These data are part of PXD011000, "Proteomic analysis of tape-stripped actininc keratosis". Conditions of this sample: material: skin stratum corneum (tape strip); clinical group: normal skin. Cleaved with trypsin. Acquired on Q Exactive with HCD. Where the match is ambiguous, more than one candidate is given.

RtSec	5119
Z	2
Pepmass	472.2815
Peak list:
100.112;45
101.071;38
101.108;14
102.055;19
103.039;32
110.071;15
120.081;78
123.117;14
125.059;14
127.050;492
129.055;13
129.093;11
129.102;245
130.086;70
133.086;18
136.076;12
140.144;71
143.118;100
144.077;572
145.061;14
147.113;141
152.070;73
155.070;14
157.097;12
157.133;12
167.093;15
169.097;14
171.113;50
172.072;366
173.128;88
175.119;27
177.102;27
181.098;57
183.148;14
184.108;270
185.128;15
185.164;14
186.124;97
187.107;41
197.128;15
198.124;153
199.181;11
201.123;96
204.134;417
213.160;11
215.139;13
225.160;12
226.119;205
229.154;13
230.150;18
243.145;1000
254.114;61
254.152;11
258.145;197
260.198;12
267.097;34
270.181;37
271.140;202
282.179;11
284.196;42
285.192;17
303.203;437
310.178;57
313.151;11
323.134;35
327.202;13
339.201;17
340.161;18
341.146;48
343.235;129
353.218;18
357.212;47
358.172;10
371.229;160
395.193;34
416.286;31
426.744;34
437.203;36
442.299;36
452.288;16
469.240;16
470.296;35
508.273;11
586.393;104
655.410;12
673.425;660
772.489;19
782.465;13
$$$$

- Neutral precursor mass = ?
  942.548 Da [(m/z − 1.00728) × 2].

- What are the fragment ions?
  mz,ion
147.113,y1 +K
204.134,y2 +G
303.203,y3 +V
416.286,y4 +I
586.393,y6 +IG
673.425,y7 +S
772.489,y8 +V
172.072,b1 +[+57.0215]-N
271.140,b2 +V
358.172,b3 +S
129.102,y1-H2O
130.086,y1-NH3
186.124,y2-H2O
187.107,y2-NH3
285.192,y3-H2O
655.410,y7-H2O
254.114,b2-NH3
340.161,b3-H2O
341.146,b3-NH3
144.077,a1
243.145,a2
143.118,internal IG-CO
157.097,internal VG
171.113,internal IG
173.128,internal SI-CO
185.164,internal IV-CO
201.123,internal SI
213.160,internal IV
258.145,internal SIG
270.181,internal GIV
284.196,internal IGI
327.202,internal GIVG
357.212,internal VSIG
371.229,internal SIGI
101.108,Imm-K

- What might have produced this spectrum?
  [+57.0215]-NVSIGIVGK
How sure: probable

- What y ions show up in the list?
  y1, y2, y3, y4, y6, y7 and y8.